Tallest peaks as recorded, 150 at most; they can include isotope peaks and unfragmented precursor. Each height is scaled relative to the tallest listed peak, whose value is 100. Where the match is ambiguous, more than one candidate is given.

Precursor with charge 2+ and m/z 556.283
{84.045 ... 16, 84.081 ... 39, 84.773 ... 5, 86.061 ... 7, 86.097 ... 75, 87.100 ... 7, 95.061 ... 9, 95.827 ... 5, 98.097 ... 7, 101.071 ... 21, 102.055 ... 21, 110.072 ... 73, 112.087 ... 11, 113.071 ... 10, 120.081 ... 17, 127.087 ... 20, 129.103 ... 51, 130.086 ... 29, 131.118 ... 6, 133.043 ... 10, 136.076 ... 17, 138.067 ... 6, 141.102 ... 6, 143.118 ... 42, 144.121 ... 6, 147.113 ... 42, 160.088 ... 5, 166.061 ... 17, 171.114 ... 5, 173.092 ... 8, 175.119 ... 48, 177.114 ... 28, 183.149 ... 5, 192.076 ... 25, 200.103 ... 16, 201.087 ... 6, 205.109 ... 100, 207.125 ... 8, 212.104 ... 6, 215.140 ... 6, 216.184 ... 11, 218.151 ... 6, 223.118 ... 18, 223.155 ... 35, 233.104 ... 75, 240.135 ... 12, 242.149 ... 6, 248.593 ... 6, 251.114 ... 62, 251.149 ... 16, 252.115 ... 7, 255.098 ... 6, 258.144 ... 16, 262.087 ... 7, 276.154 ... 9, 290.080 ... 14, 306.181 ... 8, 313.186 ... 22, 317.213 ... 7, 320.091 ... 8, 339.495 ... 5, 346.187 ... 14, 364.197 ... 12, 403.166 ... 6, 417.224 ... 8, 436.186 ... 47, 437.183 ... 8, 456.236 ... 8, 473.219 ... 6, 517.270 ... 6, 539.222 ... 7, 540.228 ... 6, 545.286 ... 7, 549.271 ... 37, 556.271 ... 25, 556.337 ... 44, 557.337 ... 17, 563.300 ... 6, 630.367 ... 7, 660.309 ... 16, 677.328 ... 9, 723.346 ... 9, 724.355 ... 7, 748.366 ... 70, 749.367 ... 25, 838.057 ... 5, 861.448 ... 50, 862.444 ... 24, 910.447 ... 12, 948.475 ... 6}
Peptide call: (ac)-AHIAQLC(cam)EK
Probability correct: 0.85
Runners-up: none of these, probability 0.15
Theoretical neutral mass: 1110.5492 Da
Share of listed intensity explained: 59%
Cleavages seen: 7 of 8
Observed mass: 1110.551 Da
Fragment assignments: 84.05 = immonium E-H2O; 84.08 = immonium K-NH3; 86.06 = a1; 86.10 = immonium L/I; 87.10 = immonium L/I iso1; 101.07 = immonium Q; 102.06 = immonium E; 110.07 = immonium H; 129.10 = y1-H2O; 130.09 = y1-NH3; 133.04 = immonium C(cam); 147.11 = y1; 200.10 = int. AQ; 223.12 = a2; 223.16 = int. HI-CO; 233.10 = b2-H2O; 242.15 = int. QL; 251.11 = b2; 251.15 = int. HI; 252.12 = b2 iso1; 258.14 = y2-H2O; 262.09 = int. C(cam)E-CO; 276.15 = y2; 290.08 = int. C(cam)E; 313.19 = int. IAQ; 346.19 = b3-H2O; 364.20 = b3; 403.17 = int. LC(cam)E; 417.22 = b4-H2O; 436.19 = y3; 473.22 = int. AQLC(cam); 545.29 = b5-H2O; 549.27 = y4; 677.33 = y5; 748.37 = y6; 749.37 = y6 iso1; 861.45 = y7; 862.44 = y7 iso1

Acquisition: Sample origin: Homo sapiens. The digest was prepared with trypsin. Fragmentation was carried out by HCD, with Q Exactive HF as the instrument.